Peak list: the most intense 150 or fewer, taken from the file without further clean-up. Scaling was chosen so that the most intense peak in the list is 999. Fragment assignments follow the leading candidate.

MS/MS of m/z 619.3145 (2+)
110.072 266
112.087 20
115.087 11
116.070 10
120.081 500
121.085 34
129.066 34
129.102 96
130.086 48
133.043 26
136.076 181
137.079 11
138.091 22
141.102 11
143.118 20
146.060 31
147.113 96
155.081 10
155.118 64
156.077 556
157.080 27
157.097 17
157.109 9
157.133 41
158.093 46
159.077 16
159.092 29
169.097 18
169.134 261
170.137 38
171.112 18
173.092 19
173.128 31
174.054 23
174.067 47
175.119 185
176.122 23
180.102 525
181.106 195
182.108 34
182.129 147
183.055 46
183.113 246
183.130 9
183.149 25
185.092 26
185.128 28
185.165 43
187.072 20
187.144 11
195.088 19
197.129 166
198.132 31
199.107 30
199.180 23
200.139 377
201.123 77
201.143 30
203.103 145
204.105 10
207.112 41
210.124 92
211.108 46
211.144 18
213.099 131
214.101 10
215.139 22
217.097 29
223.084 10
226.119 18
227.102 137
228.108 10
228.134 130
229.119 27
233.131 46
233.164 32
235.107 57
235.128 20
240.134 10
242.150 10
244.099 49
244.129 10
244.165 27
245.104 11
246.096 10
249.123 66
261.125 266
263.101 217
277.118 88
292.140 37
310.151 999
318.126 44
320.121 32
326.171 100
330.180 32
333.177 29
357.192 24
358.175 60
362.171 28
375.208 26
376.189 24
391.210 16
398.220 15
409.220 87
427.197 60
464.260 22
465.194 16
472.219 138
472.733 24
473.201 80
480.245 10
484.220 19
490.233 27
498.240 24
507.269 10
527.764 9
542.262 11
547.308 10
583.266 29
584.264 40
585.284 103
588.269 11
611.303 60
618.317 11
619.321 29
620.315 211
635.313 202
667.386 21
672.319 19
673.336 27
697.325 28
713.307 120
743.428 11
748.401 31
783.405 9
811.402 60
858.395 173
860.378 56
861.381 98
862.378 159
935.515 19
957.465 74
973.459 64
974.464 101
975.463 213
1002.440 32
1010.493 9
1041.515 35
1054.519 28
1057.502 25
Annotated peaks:
156.08,y1
213.10,y2
310.15,y3
409.22,y4
635.31,y6
748.40,y7
1010.49,y9
228.13,b2
375.21,b3
490.23,b4
195.09,y2-H2O
292.14,y3-H2O
391.21,y4-H2O
210.12,b2-H2O
211.11,b2-NH3
357.19,b3-H2O
358.18,b3-NH3
472.22,b4-H2O
473.20,b4-NH3
811.40,b7-H2O
200.14,a2
326.17,int. DLP
362.17,int. VFD
376.19,int. FDL
480.25,int. PEVPG
110.07,imm. H
120.08,imm. F
121.09,imm. F M+1
157.08,y1 M+1
201.14,a2 M+1
214.10,y2 M+1
Ranking:
* QVFDLPEVPGH 0.99
Chemical formula: C57H84N14O17; Precursor mass error: +0.5 ppm; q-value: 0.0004; Neutral mass: 1236.614 Da; Cleavage: one end was not made by the enzyme; Order not shown by the fragments: Q1-V2, P6-E7

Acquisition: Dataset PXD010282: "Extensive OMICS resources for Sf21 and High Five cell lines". The study covers Spodoptera frugiperda and Trichoplusia ni. Conditions of this sample: strain: Sf21; material: cells; extract: tryptic peptides, high pH reversed-phase prefractionated; method: MaxQuant Andromeda peak list, HCD FTMS. The protease here was trypsin. Peaks come from MaxQuant's processed lists, in which most multiply charged fragments are given as 1+.